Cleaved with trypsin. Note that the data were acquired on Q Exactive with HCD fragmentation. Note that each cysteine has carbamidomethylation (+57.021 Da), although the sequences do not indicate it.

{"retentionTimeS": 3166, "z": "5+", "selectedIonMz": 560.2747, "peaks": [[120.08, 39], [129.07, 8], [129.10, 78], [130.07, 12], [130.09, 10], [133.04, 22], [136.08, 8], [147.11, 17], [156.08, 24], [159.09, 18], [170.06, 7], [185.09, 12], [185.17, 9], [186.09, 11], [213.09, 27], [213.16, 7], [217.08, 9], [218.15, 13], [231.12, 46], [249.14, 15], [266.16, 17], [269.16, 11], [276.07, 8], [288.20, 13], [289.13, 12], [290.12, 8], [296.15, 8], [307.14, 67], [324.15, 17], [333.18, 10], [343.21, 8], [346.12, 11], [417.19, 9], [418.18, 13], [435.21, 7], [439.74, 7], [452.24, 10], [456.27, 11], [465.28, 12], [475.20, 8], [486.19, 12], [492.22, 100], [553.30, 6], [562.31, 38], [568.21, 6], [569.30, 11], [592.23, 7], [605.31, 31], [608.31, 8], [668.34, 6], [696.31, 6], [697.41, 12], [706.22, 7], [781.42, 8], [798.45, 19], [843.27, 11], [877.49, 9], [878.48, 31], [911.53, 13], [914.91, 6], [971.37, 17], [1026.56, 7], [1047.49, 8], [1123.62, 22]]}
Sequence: KHWEDCDPDLTKRPSLDVIGQCK
P(correct): 90%
Other candidates: none close
Modifications: only the fixed ones
Elemental formula: C119H189N35O39S2
Theoretical neutral mass: 2796.3323 Da
Share of listed intensity explained: 48%
Cleavages seen: 10 of 22
Order not fixed by the main ion series: K1-H2, E4-D5, C6-D7, P8-D9, L10-D17, G20-Q21
Labelled peaks:
129.10  y(1)-H2O
130.09  y(1)-NH3
133.04  immonium C(cam)
147.11  y(1)
159.09  immonium W
249.14  b(2)-NH3
266.16  b(2)
289.13  y(2)-H2O
290.12  y(2)-NH3
307.14  y(2)
346.12  int GQC
417.19  y(3)-H2O
418.18  y(3)-NH3
435.21  b(3)-NH3
452.24  b(3)
475.20  y(4)-NH3
486.19  b(7) 2+
492.22  y(4)
568.21  int HWED
592.23  b(9) 2+
605.31  y(5)
696.31  b(5)
971.37  b(7)
1047.49  b(17) 2+